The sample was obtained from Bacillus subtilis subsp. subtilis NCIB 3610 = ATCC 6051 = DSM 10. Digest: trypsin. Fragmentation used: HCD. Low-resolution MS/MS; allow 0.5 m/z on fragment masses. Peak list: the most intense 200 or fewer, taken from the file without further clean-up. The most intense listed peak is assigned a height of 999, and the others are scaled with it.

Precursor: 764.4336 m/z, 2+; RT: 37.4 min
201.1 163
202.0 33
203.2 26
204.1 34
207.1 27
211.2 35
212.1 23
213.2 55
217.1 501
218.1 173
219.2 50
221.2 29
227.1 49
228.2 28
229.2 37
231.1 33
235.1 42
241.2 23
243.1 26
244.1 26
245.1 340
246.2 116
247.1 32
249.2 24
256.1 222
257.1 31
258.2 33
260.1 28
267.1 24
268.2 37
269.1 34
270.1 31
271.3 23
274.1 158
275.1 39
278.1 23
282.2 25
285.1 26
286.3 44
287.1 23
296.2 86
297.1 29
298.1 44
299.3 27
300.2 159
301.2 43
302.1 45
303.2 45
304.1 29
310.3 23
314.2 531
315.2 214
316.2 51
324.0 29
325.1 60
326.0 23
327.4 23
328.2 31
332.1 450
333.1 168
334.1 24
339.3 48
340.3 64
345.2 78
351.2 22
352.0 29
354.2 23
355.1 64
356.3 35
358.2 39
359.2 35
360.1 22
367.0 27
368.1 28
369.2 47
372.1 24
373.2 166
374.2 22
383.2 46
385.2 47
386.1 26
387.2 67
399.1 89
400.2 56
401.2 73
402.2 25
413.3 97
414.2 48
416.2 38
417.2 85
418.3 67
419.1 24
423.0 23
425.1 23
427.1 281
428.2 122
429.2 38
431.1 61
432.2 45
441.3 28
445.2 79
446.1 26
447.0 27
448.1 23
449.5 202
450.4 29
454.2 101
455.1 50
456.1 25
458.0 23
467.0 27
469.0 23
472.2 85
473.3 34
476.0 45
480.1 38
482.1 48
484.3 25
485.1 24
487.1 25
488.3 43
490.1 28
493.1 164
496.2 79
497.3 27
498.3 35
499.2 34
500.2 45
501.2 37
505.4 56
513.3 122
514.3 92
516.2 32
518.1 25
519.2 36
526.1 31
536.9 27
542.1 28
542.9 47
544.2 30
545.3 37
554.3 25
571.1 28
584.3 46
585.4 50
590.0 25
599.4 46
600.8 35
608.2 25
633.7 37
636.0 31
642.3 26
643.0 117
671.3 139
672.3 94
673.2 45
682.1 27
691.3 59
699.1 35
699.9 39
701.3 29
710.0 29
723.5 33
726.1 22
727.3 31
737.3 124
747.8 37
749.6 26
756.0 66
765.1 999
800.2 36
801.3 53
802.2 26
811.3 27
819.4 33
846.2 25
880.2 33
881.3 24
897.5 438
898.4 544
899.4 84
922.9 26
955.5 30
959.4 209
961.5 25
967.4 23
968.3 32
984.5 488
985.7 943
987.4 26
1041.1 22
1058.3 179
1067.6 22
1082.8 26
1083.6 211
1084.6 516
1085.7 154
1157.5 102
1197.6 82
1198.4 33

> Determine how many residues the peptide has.
Its length is 14 residues.

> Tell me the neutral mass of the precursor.
1526.853 Da. Working: subtract the proton mass 1.00728 from the m/z, then multiply by 2.

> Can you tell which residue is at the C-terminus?
It is arginine (R).

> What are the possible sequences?
MISIVSPESAPIKR
Probability: 99%

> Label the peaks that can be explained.
217.1,a2
227.1,b2-H2O
245.1,b2
303.2,y2
314.2,b3-H2O
332.1,b3
416.2,y3
417.2,a4
427.1,b4-H2O
445.2,b4
446.1,b4 M+1
513.3,y4
584.3,y5
671.3,y6
897.5,y8
984.5,y9
1083.6,y10
1197.6,a12

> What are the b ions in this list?
b2, b3 and b4.

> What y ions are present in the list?
y2, y3, y4, y5, y6, y8, y9 and y10.